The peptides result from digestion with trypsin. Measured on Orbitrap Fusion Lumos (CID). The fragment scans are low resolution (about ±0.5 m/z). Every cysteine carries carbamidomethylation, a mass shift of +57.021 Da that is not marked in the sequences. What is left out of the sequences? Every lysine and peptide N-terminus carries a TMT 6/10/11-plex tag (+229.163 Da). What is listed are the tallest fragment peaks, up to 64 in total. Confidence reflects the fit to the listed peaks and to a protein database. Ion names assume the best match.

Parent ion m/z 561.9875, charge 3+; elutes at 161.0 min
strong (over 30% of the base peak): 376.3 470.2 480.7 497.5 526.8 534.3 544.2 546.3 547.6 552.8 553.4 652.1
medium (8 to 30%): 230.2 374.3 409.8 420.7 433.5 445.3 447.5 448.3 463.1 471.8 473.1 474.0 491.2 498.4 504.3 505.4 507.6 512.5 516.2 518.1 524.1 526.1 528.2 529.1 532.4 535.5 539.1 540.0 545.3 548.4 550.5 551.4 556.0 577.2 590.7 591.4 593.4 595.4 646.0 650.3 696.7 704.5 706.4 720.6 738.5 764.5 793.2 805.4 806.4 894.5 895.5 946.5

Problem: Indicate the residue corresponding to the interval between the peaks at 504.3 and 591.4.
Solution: The step is 87.1; serine (S) has residue mass 87.0 and matches it.

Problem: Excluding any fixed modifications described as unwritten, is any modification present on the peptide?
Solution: No, none.

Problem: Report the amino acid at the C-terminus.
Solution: Lysine, written K.

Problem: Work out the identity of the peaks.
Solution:
376.3: y(1)
504.3: y(2)
591.4: y(3)
738.5: y(4)
577.2: b(3)
409.8: b(5)²⁺
946.5: b(6)
474.0: b(6)²⁺
547.6: b(7)²⁺

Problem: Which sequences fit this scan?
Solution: EAFLQQFSQK, probability 99%

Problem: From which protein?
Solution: Xin actin-binding repeat-containing protein 2 (Xirp2, Q4U4S6), residues 2132 to 2141.

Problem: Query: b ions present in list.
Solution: b3, b5, b6 and b7.

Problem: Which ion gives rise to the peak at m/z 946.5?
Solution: For m/z 946.5, the assignment is b(6): the first 6 residues (EAFLQQ), charge 1+.

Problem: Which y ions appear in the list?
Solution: y1, y2, y3 and y4.